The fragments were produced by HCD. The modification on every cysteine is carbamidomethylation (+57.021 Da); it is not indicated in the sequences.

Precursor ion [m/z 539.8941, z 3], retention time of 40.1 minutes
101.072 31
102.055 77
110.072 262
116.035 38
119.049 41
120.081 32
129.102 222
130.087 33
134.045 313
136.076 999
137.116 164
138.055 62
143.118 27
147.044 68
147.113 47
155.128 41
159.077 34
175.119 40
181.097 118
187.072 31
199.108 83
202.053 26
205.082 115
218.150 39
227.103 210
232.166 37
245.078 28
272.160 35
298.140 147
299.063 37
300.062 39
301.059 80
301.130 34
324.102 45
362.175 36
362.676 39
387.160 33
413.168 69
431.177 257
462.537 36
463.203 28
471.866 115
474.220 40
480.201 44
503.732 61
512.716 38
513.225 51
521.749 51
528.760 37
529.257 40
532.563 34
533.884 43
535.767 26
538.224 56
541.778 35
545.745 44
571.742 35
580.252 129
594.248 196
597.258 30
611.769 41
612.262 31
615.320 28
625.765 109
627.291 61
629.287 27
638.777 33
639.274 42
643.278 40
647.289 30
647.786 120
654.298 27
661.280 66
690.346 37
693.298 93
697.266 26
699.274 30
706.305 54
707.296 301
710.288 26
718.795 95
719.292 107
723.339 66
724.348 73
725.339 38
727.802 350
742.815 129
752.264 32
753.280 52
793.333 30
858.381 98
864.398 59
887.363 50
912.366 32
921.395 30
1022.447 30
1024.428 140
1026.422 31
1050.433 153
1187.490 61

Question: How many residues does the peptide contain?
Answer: It has 13 residues.

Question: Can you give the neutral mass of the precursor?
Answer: Taking the proton mass 1.00728 off the m/z and then multiplying by 3 gives 1616.660 Da.

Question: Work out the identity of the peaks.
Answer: 134.045 y1 +D, 205.082 y2 +A, 431.177 y4 +PE, 413.168 y7(2+) +QEH, 912.366 y8 +S, 647.786 y11(2+) +RPE, 727.802 y12(2+) +C, 324.102 b2 +YC, 480.201 b3 +R, 706.305 b5 +PE, 793.333 b6 +S, 921.395 b7 +Q, 1050.433 b8 +E, 1187.490 b9 +H, 594.248 b9(2+), 707.296 b11(2+) +PE, 742.815 b12(2+) +A, 116.035 y1-H2O, 187.072 y2-H2O, 638.777 y11-H2O(2+), 639.274 y11-NH3(2+), 718.795 y12-H2O(2+), 719.292 y12-NH3(2+), 533.884 precursor-H2O(3+), 199.108 internal PE-CO, 227.103 internal PE, 298.140 internal PEA, 101.072 imm Q, 102.055 imm E, 110.072 imm H, 136.076 imm Y

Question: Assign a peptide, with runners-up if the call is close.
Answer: YCRPESQEHPEAD (firm)

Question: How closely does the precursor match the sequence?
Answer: Theoretical m/z 539.8915; mass error +4.9 ppm.